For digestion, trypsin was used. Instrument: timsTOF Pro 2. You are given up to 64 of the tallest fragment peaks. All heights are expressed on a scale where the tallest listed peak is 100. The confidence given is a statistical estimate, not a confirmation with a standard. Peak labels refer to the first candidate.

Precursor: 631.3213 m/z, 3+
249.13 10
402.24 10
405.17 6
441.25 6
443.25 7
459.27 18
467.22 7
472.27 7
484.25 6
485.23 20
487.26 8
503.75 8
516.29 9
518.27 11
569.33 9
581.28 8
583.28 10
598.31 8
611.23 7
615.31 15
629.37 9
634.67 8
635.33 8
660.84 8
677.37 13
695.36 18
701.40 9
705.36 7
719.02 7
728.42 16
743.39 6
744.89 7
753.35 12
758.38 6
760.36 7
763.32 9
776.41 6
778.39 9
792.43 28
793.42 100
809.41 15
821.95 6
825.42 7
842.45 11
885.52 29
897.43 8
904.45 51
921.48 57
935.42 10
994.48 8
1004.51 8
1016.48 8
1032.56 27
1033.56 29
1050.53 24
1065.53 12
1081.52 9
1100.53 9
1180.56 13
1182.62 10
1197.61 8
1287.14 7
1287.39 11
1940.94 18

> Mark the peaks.
402.24 -> y3, 467.22 -> b4-18, 485.23 -> b4, 516.29 -> y4, 629.37 -> y5, 677.37 -> b6-18, 695.36 -> b6, 760.36 -> y12-17^2, 792.43 -> y6, 825.42 -> y13^2, 842.45 -> b7, 904.45 -> y7-17, 921.48 -> y7, 1050.53 -> y8, 1100.53 -> b9, 1180.56 -> y9-17, 1197.61 -> y9

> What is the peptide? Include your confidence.
QNLEPLFEQ[Deamidated]YINNLR
Reliability: probable, 95%
Runners-up: none found

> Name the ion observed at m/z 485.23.
What appears at m/z 485.23 is b4, namely the first 4 residues (QNLE), charge 1+.

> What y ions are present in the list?
y3, y4, y5, y6, y7, y8, y9 and y13.

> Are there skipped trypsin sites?
The peptide contains none.

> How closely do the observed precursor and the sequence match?
The calculated m/z is 631.3231, so the error is -2.9 ppm.